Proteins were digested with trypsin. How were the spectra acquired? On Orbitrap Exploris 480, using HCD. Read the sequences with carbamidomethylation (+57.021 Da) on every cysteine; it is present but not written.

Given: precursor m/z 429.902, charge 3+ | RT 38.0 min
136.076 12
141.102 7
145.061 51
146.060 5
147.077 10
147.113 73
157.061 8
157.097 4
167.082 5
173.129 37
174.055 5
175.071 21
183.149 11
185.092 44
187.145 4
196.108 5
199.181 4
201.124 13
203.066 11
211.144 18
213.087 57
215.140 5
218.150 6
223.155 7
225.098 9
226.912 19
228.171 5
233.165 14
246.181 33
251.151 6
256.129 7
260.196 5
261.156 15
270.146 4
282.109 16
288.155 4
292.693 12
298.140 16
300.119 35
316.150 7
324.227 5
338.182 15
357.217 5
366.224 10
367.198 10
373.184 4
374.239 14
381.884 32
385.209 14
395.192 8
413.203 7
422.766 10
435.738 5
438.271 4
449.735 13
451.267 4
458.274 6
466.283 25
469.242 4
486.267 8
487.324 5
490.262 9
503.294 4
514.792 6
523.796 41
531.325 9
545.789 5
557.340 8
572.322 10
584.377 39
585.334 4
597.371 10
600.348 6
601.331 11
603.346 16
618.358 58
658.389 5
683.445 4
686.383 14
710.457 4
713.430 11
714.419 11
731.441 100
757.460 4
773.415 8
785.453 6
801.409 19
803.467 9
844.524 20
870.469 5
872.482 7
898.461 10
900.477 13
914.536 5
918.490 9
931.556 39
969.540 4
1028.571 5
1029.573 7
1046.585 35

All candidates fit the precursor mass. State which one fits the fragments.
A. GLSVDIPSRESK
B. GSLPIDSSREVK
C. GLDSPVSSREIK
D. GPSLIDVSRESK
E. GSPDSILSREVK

The peptide is GSPDSILSREVK (E). Matched ions (b and y): 3 for A, 6 for B, 3 for C, 3 for D and 14 for E.

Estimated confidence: high
Matched peaks:
145.061: b2
147.113: y1
157.097: internal SP-CO
167.082: internal SP-H2O
173.129: internal SI-CO
175.071: internal DS-CO
185.092: internal SP
201.124: internal SI
203.066: internal DS
213.087: internal PD
228.171: y2-H2O
246.181: y2
282.109: internal SPD-H2O
298.140: internal DSI-H2O
300.119: internal SPD
316.150: internal DSI
357.217: y3-H2O
366.224: y6 2+
373.184: internal SRE
381.884: y10 3+
413.203: internal PDSI
422.766: y7 2+
466.283: y8 2+
486.267: internal LSRE
514.792: y9-H2O 2+
523.796: y9 2+
531.325: y4
572.322: y10 2+
600.348: y5-H2O
601.331: y5-NH3
618.358: y5
713.430: y6-H2O
714.419: y6-NH3
731.441: y6
844.524: y7
914.536: y8-NH3
931.556: y8
1028.571: y9-H2O
1046.585: y9